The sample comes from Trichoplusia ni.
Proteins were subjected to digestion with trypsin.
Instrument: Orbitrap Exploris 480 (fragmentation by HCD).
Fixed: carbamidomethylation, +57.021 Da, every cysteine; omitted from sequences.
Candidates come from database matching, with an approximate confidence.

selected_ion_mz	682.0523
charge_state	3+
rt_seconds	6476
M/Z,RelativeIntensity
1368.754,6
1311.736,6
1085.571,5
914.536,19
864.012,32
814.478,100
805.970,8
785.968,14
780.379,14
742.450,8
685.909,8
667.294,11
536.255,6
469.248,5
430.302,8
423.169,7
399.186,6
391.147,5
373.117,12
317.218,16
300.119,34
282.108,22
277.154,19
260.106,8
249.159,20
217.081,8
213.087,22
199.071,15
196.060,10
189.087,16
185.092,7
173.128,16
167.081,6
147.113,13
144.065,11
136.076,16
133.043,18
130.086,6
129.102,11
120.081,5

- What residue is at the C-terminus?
  Lysine, symbol K.

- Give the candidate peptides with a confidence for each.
  DTTVGSLSQRITNQLLGLK
Posterior probability: 0.99

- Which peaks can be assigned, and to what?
  129.102 y1-H2O | 130.086 y1-NH3 | 147.113 y1 | 189.087 a2 | 199.071 b2-H2O | 217.081 b2 | 300.119 b3-H2O | 317.218 y3 | 399.186 b4-H2O | 430.302 y4 | 685.909 y12++ | 742.450 y13++ | 785.968 y14++ | 805.970 y15-NH3++ | 814.478 y15++ | 864.012 y16++ | 914.536 y17++

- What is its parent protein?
  26S proteasome non-ATPase regulatory subunit 7 (LOC113501489, A0A7E5WCL4), residues 184 to 202.

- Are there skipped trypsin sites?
  1, located after R10.

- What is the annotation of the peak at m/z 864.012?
  You are looking at y16++ at m/z 864.012, which corresponds to the last 16 residues (VGSLSQRITNQLLGLK), charge 2+.

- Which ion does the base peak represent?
  The annotation at m/z 814.478 is y15++, which stands for the last 15 residues (GSLSQRITNQLLGLK), charge 2+.